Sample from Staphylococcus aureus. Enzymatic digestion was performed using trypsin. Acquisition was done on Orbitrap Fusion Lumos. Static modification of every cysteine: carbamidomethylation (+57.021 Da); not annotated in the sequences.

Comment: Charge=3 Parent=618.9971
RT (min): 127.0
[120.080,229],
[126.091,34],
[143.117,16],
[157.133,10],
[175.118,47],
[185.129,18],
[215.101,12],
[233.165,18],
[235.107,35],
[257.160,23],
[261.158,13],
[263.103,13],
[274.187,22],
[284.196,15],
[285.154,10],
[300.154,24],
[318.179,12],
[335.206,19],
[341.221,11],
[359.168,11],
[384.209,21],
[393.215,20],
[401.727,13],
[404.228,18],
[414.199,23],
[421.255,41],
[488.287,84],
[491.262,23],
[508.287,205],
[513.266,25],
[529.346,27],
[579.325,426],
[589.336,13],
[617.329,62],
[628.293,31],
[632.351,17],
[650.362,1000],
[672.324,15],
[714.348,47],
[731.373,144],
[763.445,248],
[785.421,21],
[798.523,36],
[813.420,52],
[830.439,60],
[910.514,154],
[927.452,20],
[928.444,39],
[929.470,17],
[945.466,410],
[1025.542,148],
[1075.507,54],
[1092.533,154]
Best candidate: FGIK[+42.0106]ENVDFIAASFVR
Conf.: tentative, 50%
Runners-up: [+42.0106]-FGIKENVDFIAASFVR [doubtful, 35%]
The doubt is over which residue is modified.
Measured neutral mass: 1853.969 Da
Peaks accounted for (top candidate): 120.080 (F immonium) | 126.091 (K(ac)-NH3 immonium) | 143.117 (K(ac) immonium) | 157.133 (internal IA-CO) | 175.118 (y1) | 185.129 (internal IA) | 215.101 (internal VD) | 233.165 (internal FI-CO) | 235.107 (internal SF) | 257.160 (y2-NH3) | 261.158 (internal FI) | 263.103 (internal DF) | 274.187 (y2) | 284.196 (internal IK[+42.0106]) | 300.154 (internal K[+42.0106]E) | 318.179 (b3) | 341.221 (internal GIK[+42.0106]) | 404.228 (y3-NH3) | 414.199 (internal K[+42.0106]EN) | 421.255 (y3) | 488.287 (b4) | 491.262 (y4-NH3) | 508.287 (y4) | 513.266 (internal K[+42.0106]ENV) | 579.325 (y5) | 589.336 (a5) | 617.329 (b5) | 632.351 (y6-H2O) | 650.362 (y6) | 714.348 (b6-NH3) | 731.373 (b6) | 763.445 (y7) | 813.420 (b7-NH3) | 830.439 (b7) | 910.514 (y8) | 927.452 (b8-H2O) | 928.444 (b8-NH3) | 945.466 (b8) | 1025.542 (y9) | 1075.507 (b9-NH3) | 1092.533 (b9)